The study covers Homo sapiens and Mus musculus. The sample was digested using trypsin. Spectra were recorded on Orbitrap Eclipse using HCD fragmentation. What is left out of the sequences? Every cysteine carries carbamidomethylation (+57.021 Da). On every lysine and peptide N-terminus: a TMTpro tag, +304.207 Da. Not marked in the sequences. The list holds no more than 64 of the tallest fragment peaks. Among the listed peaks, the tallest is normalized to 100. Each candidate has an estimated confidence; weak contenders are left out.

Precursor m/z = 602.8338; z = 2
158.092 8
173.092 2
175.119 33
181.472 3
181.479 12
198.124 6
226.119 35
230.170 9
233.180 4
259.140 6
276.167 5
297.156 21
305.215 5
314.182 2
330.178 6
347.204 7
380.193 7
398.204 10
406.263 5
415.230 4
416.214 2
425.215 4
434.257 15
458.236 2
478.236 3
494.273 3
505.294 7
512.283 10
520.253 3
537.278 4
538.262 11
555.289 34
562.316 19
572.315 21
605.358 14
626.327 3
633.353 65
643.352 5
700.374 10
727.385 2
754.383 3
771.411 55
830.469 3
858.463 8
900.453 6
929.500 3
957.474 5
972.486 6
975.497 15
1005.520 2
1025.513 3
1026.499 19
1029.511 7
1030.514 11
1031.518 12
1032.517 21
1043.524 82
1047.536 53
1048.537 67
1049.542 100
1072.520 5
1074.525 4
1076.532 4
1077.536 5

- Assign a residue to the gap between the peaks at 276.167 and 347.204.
  Gap: 71.037 | Match: alanine (A) | Residue mass: 71.037

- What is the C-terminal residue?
  The residue is arginine (R).

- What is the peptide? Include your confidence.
  1. Q(+0.98)AGAPQATR (99%)

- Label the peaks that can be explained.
  158.092 → y1-17
175.119 → y1
226.119 → int. GAP
259.140 → y2-17
276.167 → y2
297.156 → int. APQ
305.215 → intact tag
330.178 → y3-17
347.204 → y3
398.204 → int. PQAT
406.263 → a1
434.257 → b1
458.236 → y4-17
505.294 → b2
555.289 → y5-17
562.316 → b3
572.315 → y5
605.358 → a4
626.327 → y6-17
633.353 → b4
643.352 → y6
700.374 → y7
754.383 → y8-17
771.411 → y8
830.469 → a6
858.463 → b6
929.500 → b7

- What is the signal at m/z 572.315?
  The peak at m/z 572.315 is y5: the last 5 residues (PQATR), charge 1+.

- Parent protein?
  Synapsin-1 (Syn1, O88935, Mus musculus), residues 557 to 565.

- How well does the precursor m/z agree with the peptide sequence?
  From the calculated m/z, 602.8339, an error of -0.2 ppm follows.

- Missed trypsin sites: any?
  None were missed.